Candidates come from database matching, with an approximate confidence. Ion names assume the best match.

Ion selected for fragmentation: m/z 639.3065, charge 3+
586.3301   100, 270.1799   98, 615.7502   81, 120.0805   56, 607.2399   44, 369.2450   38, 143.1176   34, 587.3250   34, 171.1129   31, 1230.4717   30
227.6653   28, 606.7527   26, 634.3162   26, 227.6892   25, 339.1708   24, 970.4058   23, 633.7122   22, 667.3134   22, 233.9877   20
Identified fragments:
120.0805 imm(F)
143.1176 a(2)
171.1129 b(2)
270.1799 b(3)
369.2450 b(4)
606.7527 y(10)-H2O++
607.2399 y(10)-NH3++
615.7502 y(10)++
1230.4717 y(10)
Best candidate: GLVVLGFPC(cam)NQFGHQEN
Probability correct: 85%
Modifications: carbamidomethylation on C9
Elemental formula: C85H126N24O25S
Calculated mass: 1914.9047 Da
Mass error: -3.6 ppm
Intensity explained: 57%
Backbone bonds with an ion: 4 of 16
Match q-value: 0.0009
From protein: Glutathione peroxidase 1 (GPX1, P07203)
Residues: 70-86
Neutral mass: 1914.898 Da
Order not shown by the fragments: G1-L2, L5-F7, P8-N17

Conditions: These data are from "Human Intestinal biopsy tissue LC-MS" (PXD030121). Origin (species): Homo sapiens. Sample conditions: material: colon biopsy tissue; clinical group: severe ulcerative colitis; treatment: none (no infliximab history). The enzyme used for digestion was trypsin. The peptide ions were fragmented by HCD; the mass spectrometer was Orbitrap Exploris 480.